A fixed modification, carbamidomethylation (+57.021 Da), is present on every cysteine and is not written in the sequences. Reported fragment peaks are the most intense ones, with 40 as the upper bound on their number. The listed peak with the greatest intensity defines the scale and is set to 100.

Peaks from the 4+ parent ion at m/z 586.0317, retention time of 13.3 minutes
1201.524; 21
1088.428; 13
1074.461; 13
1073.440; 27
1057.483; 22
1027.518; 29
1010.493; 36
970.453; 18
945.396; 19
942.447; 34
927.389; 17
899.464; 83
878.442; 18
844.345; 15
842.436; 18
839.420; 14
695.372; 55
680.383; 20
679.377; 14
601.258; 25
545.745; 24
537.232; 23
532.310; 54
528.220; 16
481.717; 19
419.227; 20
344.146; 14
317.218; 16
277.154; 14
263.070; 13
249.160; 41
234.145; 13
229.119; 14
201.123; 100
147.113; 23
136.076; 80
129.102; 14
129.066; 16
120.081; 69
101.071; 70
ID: IYEDHDATQQLQGFYSQVAK
Chance of being right: 99%
Mods: none | Chemical formula: C104H153N27O35 | Error: -1.9 ppm | Explained intensity: 74% | Bond coverage: 12 of 19 | Protein: Inter-alpha-trypsin inhibitor heavy chain H1 (ITIH1, P19827) | Position in protein: 458-477 | Precursor neutral mass: 2340.098 Da | Residues the ladder does not order: I1-Y2, E3-A7, S16-Q17, V18-A19
Matched peaks:
imm(Q): 101.071
imm(F): 120.081
y1-H2O: 129.102
imm(Y): 136.076
y1: 147.113
y2-NH3: 201.123
a2: 249.160
b2: 277.154
y3: 317.218
b9-H2O^2: 528.220
y5: 532.310
b9^2: 537.232
b10^2: 601.258
y6: 695.372
y7: 842.436
b7: 844.345
y8: 899.464
b8-H2O: 927.389
b8: 945.396
y9-NH3: 1010.493
y9: 1027.518
b9: 1073.440
b10: 1201.524

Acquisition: organism=Homo sapiens. Digest: trypsin. Precursors were fragmented using HCD.